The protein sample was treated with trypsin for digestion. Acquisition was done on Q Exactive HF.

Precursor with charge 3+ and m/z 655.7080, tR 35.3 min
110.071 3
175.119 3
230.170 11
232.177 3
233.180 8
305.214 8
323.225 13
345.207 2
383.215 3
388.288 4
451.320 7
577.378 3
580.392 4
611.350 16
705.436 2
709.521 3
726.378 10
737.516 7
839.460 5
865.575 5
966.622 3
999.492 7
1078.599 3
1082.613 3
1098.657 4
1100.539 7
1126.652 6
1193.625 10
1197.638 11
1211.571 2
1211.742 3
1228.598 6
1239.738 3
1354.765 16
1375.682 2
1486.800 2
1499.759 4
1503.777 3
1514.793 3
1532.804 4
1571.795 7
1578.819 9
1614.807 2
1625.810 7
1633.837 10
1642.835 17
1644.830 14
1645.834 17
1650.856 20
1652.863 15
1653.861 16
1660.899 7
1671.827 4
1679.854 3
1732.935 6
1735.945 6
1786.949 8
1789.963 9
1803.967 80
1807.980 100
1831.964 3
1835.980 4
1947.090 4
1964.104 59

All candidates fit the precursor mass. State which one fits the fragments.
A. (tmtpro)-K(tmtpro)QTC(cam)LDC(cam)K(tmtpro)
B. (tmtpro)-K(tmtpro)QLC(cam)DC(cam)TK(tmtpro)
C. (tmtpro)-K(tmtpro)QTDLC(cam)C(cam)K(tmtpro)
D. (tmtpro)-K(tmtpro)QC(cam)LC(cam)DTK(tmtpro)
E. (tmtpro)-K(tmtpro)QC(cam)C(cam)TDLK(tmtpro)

Chosen: A ((tmtpro)-K(tmtpro)QTC(cam)LDC(cam)K(tmtpro)). Matched b and y fragment ions: 14 for A, 6 for B, 10 for C, 6 for D and 6 for E.

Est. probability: 99%
Matched peaks:
305.214 whole tag
451.320 y1
611.350 y2
709.521 a1
726.378 y3
737.516 b1
839.460 y4
865.575 b2
966.622 b3
999.492 y5
1098.657 a4
1100.539 y6
1126.652 b4
1211.571 y7-NH3
1211.742 a5
1228.598 y7
1239.738 b5
1354.765 b6
1486.800 a7
1514.793 b7